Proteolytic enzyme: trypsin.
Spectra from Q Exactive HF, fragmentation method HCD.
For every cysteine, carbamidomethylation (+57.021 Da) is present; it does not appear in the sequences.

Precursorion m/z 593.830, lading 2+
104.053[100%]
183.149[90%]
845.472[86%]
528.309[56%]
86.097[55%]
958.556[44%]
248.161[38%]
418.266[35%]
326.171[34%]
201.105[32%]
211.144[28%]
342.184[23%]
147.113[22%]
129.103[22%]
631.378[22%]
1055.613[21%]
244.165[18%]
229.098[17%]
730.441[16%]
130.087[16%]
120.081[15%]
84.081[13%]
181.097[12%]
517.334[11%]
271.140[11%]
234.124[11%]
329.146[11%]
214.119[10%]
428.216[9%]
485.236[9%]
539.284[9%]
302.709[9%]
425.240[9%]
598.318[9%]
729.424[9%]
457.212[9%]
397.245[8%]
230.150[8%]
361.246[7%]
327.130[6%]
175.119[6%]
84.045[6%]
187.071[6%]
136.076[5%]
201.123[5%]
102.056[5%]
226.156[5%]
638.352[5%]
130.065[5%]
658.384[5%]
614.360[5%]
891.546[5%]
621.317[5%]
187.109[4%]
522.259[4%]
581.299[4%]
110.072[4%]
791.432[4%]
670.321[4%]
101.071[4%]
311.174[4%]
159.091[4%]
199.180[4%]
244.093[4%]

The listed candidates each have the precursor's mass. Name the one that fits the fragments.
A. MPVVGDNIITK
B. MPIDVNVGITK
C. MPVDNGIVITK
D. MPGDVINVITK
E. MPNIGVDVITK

B. Matches among the b and y ions: 7 for A, 15 for B, 7 for C, 7 for D and 7 for E.

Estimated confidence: almost certain, 99%
Identified fragments: 104.053 (M immonium), 183.149 (PI-CO internal), 845.472 (y8), 528.309 (y10²⁺), 86.097 (L/I immonium), 958.556 (y9), 248.161 (y2), 418.266 (y4), 326.171 (PID internal), 201.105 (a2), 211.144 (PI internal), 342.184 (b3), 147.113 (y1), 129.103 (y1-H2O), 631.378 (y6), 1055.613 (y10), 229.098 (b2), 730.441 (y7), 130.087 (y1-NH3), 84.081 (K-NH3 immonium), 517.334 (y5), 271.140 (NVG internal), 329.146 (DVN internal), 214.119 (VN internal), 428.216 (DVNV internal), 539.284 (PIDVN internal), 425.240 (PIDV internal), 457.212 (b4), 230.150 (y2-H2O), 361.246 (y3), 638.352 (PIDVNV internal), 670.321 (b6)